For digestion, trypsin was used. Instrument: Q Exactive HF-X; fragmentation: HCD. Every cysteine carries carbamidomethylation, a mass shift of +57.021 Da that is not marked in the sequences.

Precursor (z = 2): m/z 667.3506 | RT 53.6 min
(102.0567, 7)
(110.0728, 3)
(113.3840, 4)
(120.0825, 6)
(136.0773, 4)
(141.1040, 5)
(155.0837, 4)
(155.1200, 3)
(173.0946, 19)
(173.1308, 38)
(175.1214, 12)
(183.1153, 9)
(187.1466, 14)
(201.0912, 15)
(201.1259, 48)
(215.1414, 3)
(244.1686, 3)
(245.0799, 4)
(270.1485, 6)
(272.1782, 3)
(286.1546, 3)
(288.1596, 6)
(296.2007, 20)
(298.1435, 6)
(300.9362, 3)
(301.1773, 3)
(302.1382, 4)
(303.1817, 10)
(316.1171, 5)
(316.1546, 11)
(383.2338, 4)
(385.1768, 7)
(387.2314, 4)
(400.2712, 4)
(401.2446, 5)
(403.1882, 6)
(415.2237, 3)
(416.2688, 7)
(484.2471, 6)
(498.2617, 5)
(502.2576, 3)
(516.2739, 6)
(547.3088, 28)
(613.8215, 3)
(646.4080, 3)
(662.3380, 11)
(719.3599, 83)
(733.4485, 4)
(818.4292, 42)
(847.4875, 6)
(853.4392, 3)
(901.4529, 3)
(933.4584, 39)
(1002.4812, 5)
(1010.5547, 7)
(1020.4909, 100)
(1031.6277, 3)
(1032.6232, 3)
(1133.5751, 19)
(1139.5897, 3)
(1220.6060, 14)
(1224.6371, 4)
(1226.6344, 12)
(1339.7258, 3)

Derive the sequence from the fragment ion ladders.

The precursor sits at m/z 667.3506 with charge 2+, so the neutral mass is 1332.687 Da.

y series from the C-terminal end, starting value H2O + H+ (19.018):
y1 175.1214: +156.1036 = R
y2 303.1817: +128.0603 = Q
y3 416.2688: +113.0871 = L/I
y4 547.3088: +131.0400 = M
y5 662.3380: +115.0292 = D
y6 719.3599: +57.0219 = G
y7 818.4292: +99.0693 = V
y8 933.4584: +115.0292 = D
y9 1020.4909: +87.0325 = S
y10 1133.5751: +113.0842 = L/I
y11 1220.6060: +87.0309 = S
Step from the last y ion to MH+: 113.09 = L/I

b series, reading in from the N-terminus, initial value a proton (1.007):
b2 201.1259: +200.1186 = a gap consistent with L/I + S, or T + V
b4 401.2446: +200.1187 = a gap consistent with L/I + S, or T + V
b5 516.2739: +115.0293 = D

Spectrum assigned to LSISDVGDMIQR (calc. 1332.671 Da). The masses do not tell L from I, so that choice is not read from the ladders.

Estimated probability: 0.99
Fragment annotation:
- 173.1308: a2
- 175.1214: y1
- 183.1153: b2-H2O
- 201.1259: b2
- 270.1485: internal SIS-H2O
- 286.1546: y2-NH3
- 288.1596: internal SIS
- 296.2007: b3-H2O
- 298.1435: internal ISD-H2O
- 302.1382: internal SDV
- 303.1817: y2
- 316.1546: internal ISD
- 383.2338: b4-H2O
- 401.2446: b4
- 403.1882: internal SISD
- 415.2237: internal ISDV
- 416.2688: y3
- 498.2617: b5-H2O
- 516.2739: b5
- 547.3088: y4
- 662.3380: y5
- 719.3599: y6
- 818.4292: y7
- 933.4584: y8
- 1002.4812: y9-H2O
- 1020.4909: y9
- 1133.5751: y10
- 1220.6060: y11